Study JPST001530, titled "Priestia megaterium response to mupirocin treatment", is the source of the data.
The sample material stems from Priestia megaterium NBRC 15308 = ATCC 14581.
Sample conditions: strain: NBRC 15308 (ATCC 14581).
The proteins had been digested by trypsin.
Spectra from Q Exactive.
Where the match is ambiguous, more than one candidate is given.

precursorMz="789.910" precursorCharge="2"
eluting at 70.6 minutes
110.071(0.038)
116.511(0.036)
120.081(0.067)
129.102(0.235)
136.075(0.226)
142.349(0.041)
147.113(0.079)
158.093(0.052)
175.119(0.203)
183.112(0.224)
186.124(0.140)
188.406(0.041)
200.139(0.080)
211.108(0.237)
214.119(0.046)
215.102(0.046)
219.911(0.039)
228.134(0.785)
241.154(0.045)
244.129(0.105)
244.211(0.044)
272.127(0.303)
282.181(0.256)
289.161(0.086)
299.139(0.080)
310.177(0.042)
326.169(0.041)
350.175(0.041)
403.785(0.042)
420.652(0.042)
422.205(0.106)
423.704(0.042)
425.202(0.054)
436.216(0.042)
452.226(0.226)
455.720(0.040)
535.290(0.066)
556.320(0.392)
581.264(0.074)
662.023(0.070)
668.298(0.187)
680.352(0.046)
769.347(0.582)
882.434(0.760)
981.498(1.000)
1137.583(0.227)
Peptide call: LNVDGVVITSEYNR
Assignment confidence: 99%
Modifications: none | Elemental formula: C68H111N19O24 | Monoisotopic mass: 1577.8049 Da | Bonds covered: 10 of 13 | Organism: Priestia megaterium | Observed mass: 1577.805 Da | Residues the ladder does not order: L1-N2, V3-D4, G5-V6
Peak identities:
136.075,immonium Y
158.093,y1-NH3
175.119,y1
186.124,NV-CO internal
200.139,a2
211.108,b2-NH3
214.119,NV internal
215.102,VD internal
228.134,b2
289.161,y2
310.177,b3-NH3
425.202,b4-NH3
452.226,y3
581.264,y4
668.298,y5
769.347,y6
882.434,y7
981.498,y8
1137.583,y10